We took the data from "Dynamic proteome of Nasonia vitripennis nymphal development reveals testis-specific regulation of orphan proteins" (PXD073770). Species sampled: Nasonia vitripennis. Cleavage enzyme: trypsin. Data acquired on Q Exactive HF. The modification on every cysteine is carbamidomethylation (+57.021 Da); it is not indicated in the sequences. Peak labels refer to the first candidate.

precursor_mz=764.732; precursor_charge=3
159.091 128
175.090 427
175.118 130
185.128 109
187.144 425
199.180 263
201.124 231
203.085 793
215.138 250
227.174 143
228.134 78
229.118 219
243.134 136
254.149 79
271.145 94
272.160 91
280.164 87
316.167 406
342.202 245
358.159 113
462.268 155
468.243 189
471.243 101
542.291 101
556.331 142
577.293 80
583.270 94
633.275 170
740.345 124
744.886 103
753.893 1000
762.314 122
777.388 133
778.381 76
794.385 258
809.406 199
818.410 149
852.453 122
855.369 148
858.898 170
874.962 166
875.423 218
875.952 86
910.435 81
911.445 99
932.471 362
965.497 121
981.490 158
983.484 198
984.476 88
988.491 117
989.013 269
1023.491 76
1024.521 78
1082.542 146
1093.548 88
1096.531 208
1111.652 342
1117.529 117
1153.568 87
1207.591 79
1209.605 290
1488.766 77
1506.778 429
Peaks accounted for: y4 (468.243); y5 +N[Deamidated] (583.270); y7 +IR (852.453); y8 +E (981.490); y9 +D (1096.531); y10 +I (1209.605); y13 +PTV (1506.778); y13^2 (753.893); y14^2 +E (818.410); y15^2 +L (874.962); y16^2 +D (932.471); y17^2 +I (989.013); b2 +AM (203.085); b3 +I (316.167); y13-18 (1488.766); y13-18^2 (744.886); y14-18^2 (809.406); b18-17^2 (983.484); a2 (175.090); internal II-28 (199.180); internal TV (201.124); internal LE-28 (215.138); internal II (227.174); internal ID (229.118); internal LE (243.134); internal IID (342.202); internal DLE (358.159); internal IDLE (471.243)
Candidate: AMIIDLEPTVIDEIRN[Deamidated]GTYK, very strong
Elemental formula: C101H166N24O34S
Matched intensity: 61%
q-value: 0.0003
Measured neutral mass: 2291.174 Da